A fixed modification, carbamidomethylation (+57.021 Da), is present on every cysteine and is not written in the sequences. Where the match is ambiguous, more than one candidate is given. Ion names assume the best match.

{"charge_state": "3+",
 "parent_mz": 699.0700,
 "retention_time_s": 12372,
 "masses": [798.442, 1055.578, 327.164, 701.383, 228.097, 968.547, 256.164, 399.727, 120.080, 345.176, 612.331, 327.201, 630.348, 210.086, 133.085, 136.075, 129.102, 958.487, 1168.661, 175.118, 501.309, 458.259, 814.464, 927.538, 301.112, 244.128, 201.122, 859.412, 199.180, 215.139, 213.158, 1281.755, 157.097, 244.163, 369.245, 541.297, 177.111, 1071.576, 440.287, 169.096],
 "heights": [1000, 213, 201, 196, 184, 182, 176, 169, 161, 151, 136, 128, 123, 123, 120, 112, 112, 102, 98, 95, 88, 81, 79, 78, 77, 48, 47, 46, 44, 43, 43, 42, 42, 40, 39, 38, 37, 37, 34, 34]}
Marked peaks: 798.442 [y7] | 1055.578 [y10] | 327.164 [b3-H2O] | 701.383 [b7] | 228.097 [b2-H2O] | 968.547 [y9] | 256.164 [internal AAL] | 399.727 [y7 2+] | 345.176 [b3] | 612.331 [b6-H2O] | 327.201 [internal VIN] | 630.348 [b6] | 1168.661 [y11] | 175.118 [y1] | 501.309 [y4] | 458.259 [b4] | 814.464 [b8] | 927.538 [b9] | 244.128 [internal TAA] | 201.122 [internal TV] | 215.139 [internal LT] | 213.158 [internal VL] | 1281.755 [y12] | 369.245 [internal AALL] | 541.297 [b5-H2O] | 169.096 [internal PA]
Rank 1: [Carbamyl]-TTVLTAALLLSGIPAEVINR (confident)
PTMs: carbamylation on the N-terminus | Precursor mass error: -8.0 ppm | Share of listed intensity explained: 77% | From protein: Guided entry of tail-anchored proteins factor CAMLG (CAMLG, P49069) | Location: 240-259 | Taxon: Homo sapiens | Precursor neutral mass: 2094.188 Da | Order not shown by the fragments: T1-V3, T5-A6, G12-I13, P14-E16, V17-N19

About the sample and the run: organism=Homo sapiens. Recorded for this sample: run type: fraction series; strain: HEK293; material: cells; dose: 1 mg peptide; fraction: 01. The proteins had been digested by trypsin. Ion dissociation was performed by HCD.